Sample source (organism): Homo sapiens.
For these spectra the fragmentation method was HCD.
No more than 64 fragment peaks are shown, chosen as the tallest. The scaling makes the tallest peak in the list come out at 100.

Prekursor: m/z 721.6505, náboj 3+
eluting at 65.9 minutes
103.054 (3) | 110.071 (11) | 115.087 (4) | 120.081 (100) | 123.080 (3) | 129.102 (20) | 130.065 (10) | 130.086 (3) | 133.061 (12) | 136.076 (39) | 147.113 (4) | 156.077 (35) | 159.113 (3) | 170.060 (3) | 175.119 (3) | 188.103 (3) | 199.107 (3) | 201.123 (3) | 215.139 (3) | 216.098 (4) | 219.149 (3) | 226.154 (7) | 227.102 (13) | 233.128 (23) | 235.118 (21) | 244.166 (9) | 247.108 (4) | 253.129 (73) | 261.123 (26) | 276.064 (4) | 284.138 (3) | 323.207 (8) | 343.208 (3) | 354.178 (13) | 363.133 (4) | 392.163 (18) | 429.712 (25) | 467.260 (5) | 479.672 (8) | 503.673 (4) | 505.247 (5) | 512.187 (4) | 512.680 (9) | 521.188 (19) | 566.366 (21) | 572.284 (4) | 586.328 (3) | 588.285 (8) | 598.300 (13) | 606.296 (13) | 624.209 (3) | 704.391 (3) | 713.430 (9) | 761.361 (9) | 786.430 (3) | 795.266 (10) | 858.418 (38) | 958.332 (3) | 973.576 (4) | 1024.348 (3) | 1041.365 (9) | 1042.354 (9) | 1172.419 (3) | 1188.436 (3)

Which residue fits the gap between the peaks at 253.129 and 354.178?
Observed 101.049, residue mass 101.048, matched to threonine (T).

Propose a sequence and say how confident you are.
NTM(ox)C(cam)TGNYTFVPYMITPH [high]

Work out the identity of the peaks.
156.08  y(1)+
253.13  y(2)+
354.18  y(3)+
467.26  y(4)+
598.30  y(5)+
761.36  y(6)+
858.42  y(7)+
429.71  y(7)++
216.10  b(2)+
363.13  b(3)+
624.21  b(5)+
795.27  b(7)+
958.33  b(8)+
235.12  y(2)-H2O+
1041.37  b(9)-H2O+
1042.35  b(9)-NH3+
1188.44  b(10)-H2O+
188.10  a(2)+
199.11  int. TP
215.14  int. IT
233.13  int. PY-CO
261.12  int. PY
392.16  int. PYM
505.25  int. PYMI
606.30  int. PYMIT
110.07  immonium H
120.08  immonium F
136.08  immonium Y

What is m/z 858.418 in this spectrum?
You are looking at y(7)+ at m/z 858.418, which corresponds to the last 7 residues (PYMITPH), charge 1+.

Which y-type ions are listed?
y1, y2, y3, y4, y5, y6 and y7.

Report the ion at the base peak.
The ion immonium F gives the peak at m/z 120.081; it corresponds to the immonium ion of phenylalanine.